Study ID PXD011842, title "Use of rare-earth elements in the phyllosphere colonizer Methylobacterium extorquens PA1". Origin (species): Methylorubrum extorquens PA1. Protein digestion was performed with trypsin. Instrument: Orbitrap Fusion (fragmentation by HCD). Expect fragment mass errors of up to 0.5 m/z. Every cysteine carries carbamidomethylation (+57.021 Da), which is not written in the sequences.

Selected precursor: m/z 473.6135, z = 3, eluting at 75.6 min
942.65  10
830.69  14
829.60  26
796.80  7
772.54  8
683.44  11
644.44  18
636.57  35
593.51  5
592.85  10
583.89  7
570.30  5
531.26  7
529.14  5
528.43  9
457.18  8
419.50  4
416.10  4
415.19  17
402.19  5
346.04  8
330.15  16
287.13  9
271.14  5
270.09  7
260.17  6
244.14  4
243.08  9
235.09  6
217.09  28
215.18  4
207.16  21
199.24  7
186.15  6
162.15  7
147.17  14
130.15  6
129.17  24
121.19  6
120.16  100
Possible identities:
#1 FSELIGKLEAALK (confident, 99%)
Modified residues: none
Chemical formula: C66H111N15O19
Error: +0.4 ppm
Explained intensity: 71%
Bond coverage: 11 of 12
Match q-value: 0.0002
From protein: RNA polymerase sigma factor (ecfG, A0A1S1P3C6)
Protein positions: 50-62
Observed mass: 1417.819 Da
Marked peaks: [(120.16, "Imm-F"), (129.17, "y1-H2O"), (147.17, "y1"), (207.16, "a2"), (217.09, "b2-H2O"), (235.09, "b2"), (260.17, "y2"), (402.19, "y4"), (415.19, "y8++"), (528.43, "y10++"), (531.26, "y5"), (583.89, "y11-H2O++"), (592.85, "y11++"), (636.57, "y12++"), (644.44, "y6"), (772.54, "y7"), (829.60, "y8"), (830.69, "y8 13C"), (942.65, "y9")]